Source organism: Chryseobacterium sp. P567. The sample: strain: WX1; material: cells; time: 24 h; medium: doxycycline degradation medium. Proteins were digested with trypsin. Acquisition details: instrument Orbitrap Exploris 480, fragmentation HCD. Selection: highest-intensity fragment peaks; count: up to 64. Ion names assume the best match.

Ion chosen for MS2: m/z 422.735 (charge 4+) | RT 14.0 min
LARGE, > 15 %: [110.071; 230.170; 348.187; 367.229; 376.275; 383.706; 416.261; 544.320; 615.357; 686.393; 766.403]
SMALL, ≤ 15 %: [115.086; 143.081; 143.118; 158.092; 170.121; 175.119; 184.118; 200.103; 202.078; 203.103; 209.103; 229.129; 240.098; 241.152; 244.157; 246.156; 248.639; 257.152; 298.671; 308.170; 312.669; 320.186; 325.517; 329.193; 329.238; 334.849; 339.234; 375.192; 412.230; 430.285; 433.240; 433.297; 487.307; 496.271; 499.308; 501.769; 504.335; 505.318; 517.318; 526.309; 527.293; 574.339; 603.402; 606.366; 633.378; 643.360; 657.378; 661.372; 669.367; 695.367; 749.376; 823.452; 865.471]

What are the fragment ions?
y1 +R at 175.119, y2 +A at 246.156, y4 +GL at 416.261, y5 +Q at 544.320, y6 +A at 615.357, y7 +A at 686.393, y8 +H at 823.452, y8^2 at 412.230, b1 +[+229.1629]-H at 367.229, b1^2 at 184.118, b2 +E at 496.271, b2^2 at 248.639, b3^2 +Q at 312.669, b4 +A at 695.367, b4^2 at 348.187, b5 +A at 766.403, b5^2 at 383.706, b6 +V at 865.471, b6^2 at 433.240, b7^2 +H at 501.769, b7^3 at 334.849, y1-NH3 at 158.092, y2-NH3 at 229.129, y5-NH3 at 527.293, y7-NH3 at 669.367, b5-NH3 at 749.376, b5-NH3^2 at 375.192, a1 at 339.234, internal AA-CO at 115.086, internal AA at 143.081, internal QA at 200.103, internal HA at 209.103, internal AVH at 308.170, immonium H at 110.071, whole tag at 230.170

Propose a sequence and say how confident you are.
{"[+229.1629]-HEQAAVHAAQGLAR": "99%"}

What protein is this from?
Acetolactate synthase (ilvB, A0AAD0YXC5, Chryseobacterium indologenes), residues 59 to 72.